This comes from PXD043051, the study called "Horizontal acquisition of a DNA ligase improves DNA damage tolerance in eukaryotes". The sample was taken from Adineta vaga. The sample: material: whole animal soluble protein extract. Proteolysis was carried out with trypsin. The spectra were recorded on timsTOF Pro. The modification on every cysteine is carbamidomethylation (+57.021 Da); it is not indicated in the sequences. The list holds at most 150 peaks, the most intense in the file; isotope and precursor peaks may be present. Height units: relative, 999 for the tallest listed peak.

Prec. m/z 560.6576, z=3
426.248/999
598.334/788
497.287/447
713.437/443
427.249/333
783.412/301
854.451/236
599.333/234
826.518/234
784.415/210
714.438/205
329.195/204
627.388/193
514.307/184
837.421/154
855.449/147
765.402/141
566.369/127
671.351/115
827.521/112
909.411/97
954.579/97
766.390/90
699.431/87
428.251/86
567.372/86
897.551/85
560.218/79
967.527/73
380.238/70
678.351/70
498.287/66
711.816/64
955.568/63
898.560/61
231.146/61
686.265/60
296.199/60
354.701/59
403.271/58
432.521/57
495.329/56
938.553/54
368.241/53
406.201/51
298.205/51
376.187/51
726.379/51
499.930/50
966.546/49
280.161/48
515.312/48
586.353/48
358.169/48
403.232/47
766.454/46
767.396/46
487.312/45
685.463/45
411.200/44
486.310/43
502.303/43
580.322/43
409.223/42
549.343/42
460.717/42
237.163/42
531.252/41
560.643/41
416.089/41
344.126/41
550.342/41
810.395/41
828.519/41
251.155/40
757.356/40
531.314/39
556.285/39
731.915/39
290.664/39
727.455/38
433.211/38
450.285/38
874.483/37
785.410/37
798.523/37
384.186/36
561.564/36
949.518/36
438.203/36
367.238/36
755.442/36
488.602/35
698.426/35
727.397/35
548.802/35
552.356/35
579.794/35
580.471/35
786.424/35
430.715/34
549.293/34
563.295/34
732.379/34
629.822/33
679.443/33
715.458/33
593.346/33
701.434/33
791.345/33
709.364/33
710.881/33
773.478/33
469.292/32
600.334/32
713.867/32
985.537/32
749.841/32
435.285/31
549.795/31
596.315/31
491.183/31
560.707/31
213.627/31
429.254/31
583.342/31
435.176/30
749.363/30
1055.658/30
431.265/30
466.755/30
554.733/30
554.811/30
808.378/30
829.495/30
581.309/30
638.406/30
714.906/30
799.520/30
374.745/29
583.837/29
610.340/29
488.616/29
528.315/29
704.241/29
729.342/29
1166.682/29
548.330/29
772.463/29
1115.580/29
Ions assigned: {"329.195": "y_3", "426.248": "y_4", "213.627": "y_4^2+", "497.287": "y_5", "598.334": "y_6", "726.379": "y_7", "783.412": "y_8", "854.451": "y_9", "967.527": "y_10", "495.329": "b_5", "566.369": "b_6", "713.437": "b_7", "826.518": "b_8", "897.551": "b_9", "954.579": "b_10", "409.223": "y_4-NH3", "580.322": "y_6-H2O", "581.309": "y_6-NH3", "290.664": "y_6-H2O^2+", "709.364": "y_7-NH3", "765.402": "y_8-H2O", "766.390": "y_8-NH3", "837.421": "y_9-NH3", "949.518": "y_10-H2O", "548.802": "y_11-H2O^2+", "549.293": "y_11-NH3^2+", "731.915": "y_15-H2O^2+", "280.161": "b_3-NH3", "549.343": "b_6-NH3", "583.342": "b_12-H2O^2+", "583.837": "b_12-NH3^2+", "798.523": "a_8", "296.199": "int(PVV)", "367.238": "int(PVVA)", "403.232": "int(AFIA)", "431.265": "int(VAFI)", "514.307": "int(PVVAF)", "627.388": "int(PVVAFI)", "427.249": "y_4 13C", "428.251": "y_4 13C2", "429.254": "y_4 13C3", "498.287": "y_5 13C", "515.312": "int(PVVAF) 13C", "549.795": "y_11-NH3^2+ 13C", "567.372": "b_6 13C", "599.333": "y_6 13C", "600.334": "y_6 13C2", "714.438": "b_7 13C", "767.396": "y_8-NH3 13C", "784.415": "y_8 13C", "799.520": "a_8 13C", "827.521": "b_8 13C", "828.519": "b_8 13C2", "855.449": "y_9 13C", "898.560": "b_9 13C"}
Interpretation: AKPVVAFIAGQTAPPGR, probability 99%
Modifications: none
Chemical formula: C77H126N22O20
Share of listed intensity explained: 65%
Bond coverage: 10 of 16